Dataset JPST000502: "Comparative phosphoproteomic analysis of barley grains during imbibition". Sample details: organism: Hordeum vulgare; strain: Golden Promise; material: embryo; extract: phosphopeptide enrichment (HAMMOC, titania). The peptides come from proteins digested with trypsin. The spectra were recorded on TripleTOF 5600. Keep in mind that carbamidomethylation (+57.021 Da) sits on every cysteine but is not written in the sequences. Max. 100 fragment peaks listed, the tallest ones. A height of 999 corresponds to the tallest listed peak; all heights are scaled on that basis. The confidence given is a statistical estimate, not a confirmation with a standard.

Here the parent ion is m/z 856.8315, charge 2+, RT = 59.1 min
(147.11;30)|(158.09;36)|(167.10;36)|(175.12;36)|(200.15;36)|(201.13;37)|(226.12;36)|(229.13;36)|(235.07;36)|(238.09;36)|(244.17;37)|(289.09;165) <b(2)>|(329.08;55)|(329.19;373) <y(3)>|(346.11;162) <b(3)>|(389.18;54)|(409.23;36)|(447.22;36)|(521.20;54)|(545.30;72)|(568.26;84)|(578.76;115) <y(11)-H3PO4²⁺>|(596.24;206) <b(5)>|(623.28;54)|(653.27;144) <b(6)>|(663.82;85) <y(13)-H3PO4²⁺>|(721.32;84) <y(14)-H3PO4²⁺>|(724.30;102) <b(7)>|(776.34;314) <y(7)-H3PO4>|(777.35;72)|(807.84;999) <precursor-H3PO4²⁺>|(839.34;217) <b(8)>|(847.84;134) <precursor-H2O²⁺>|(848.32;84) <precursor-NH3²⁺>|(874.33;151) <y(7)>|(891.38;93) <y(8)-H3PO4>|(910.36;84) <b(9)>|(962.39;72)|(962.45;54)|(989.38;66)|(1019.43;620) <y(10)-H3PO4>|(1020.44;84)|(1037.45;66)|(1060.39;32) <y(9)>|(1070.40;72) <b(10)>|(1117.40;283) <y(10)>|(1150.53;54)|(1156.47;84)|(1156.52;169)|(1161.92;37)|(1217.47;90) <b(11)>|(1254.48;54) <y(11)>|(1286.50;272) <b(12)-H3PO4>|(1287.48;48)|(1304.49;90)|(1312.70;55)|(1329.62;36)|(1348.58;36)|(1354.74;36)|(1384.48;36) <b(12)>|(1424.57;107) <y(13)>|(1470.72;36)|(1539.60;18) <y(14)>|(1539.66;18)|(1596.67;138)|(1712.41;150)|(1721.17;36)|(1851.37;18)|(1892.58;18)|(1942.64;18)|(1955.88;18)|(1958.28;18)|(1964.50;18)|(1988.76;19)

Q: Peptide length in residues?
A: Peptide length = 15 residues.

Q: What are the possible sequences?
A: (+42.01)-MDGLHGADACFS(+79.97)PGR
Assignment confidence: confident
Not ruled out: none in contention

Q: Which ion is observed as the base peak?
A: The ion observed at m/z 807.84 is precursor-H3PO4²⁺. It represents the whole peptide after loss of phosphoric acid.

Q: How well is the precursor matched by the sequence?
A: Compared with the calculated m/z (856.8315), the error amounts to 0.0 ppm.